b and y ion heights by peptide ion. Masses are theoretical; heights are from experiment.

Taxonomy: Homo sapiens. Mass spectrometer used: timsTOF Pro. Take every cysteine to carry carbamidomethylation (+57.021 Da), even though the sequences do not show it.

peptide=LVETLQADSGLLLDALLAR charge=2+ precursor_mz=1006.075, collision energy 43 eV
359.240 <1.000> "y3",
443.250 <0.816> "b4",
472.324 <0.532> "y4",
543.361 <0.329> "y5",
556.334 <0.411> "b5",
658.388 <0.443> "y6",
684.393 <0.848> "b6",
755.430 <0.329> "b7",
771.472 <0.734> "y7",
870.457 <0.456> "b8",
884.556 <0.367> "y8",
957.489 <0.361> "b9",
997.640 <0.240> "y9",
1014.510 <0.253> "b10",
1054.662 <0.570> "y10",
1127.594 <0.329> "b11",
1141.694 <0.380> "y11",
1240.678 <0.152> "b12",
1256.721 <0.253> "y12",
1327.758 <0.323> "y13",
1353.762 <0.063> "b13"

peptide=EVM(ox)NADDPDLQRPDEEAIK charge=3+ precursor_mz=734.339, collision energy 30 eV
376.154 <0.243> "b3",
460.277 <0.353> "y4",
490.197 <0.360> "b4",
561.234 <0.904> "b5",
589.319 <0.801> "y5",
599.825 <0.581> "y10²⁺",
676.261 <0.132> "b6",
705.865 <0.625> "y12²⁺",
763.378 <1.000> "y13²⁺",
791.288 <0.375> "b7",
820.892 <0.699> "y14²⁺",
856.410 <0.441> "y15²⁺",
913.432 <0.691> "y16²⁺",
986.949 <0.596> "y17²⁺",
1085.559 <0.309> "y9"

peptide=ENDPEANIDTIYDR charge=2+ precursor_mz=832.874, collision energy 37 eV
244.093 <1.000> "b2",
290.146 <0.127> "y2",
359.120 <0.970> "b3",
453.209 <0.274> "y3",
566.293 <0.051> "y4",
585.215 <0.239> "b5",
656.252 <0.746> "b6",
667.341 <0.427> "y5",
770.295 <0.320> "b7",
782.368 <0.609> "y6",
883.379 <0.629> "b8",
895.452 <0.559> "y7",
1009.495 <0.305> "y8",
1080.532 <0.259> "y9",
1099.454 <0.284> "b10",
1209.575 <0.213> "y10",
1306.627 <0.223> "y11"

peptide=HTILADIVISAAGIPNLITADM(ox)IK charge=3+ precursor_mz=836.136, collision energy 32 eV
382.719 <0.435> "b7²⁺",
407.232 <0.186> "y3",
432.253 <0.729> "b8²⁺",
465.282 <0.267> "b4",
488.795 <0.428> "b9²⁺",
522.259 <0.233> "y4",
532.311 <0.249> "b10²⁺",
536.319 <0.117> "b5",
566.308 <0.309> "y10²⁺",
567.830 <0.352> "b11²⁺",
593.296 <0.155> "y5",
603.348 <0.419> "b12²⁺",
622.850 <0.220> "y11²⁺",
631.859 <1.000> "b13²⁺",
651.346 <0.314> "b6",
651.360 <0.251> "y12²⁺",
688.401 <0.229> "b14²⁺",
694.344 <0.296> "y6",
764.430 <0.126> "b7",
807.428 <0.132> "y7",
850.491 <0.164> "b17²⁺",
863.499 <0.092> "b8",
976.583 <0.200> "b9",
1034.555 <0.061> "y9",
1063.615 <0.065> "b10",
1131.608 <0.132> "y10",
1205.689 <0.110> "b12",
1244.692 <0.211> "y11",
1262.710 <0.096> "b13",
1301.713 <0.184> "y12",
1375.794 <0.045> "b14"

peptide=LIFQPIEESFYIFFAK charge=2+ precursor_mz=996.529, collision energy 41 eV
365.218 <0.915> "y3",
502.302 <0.347> "b4",
512.287 <1.000> "y4",
841.482 <0.254> "b7",
1367.688 <0.517> "b11"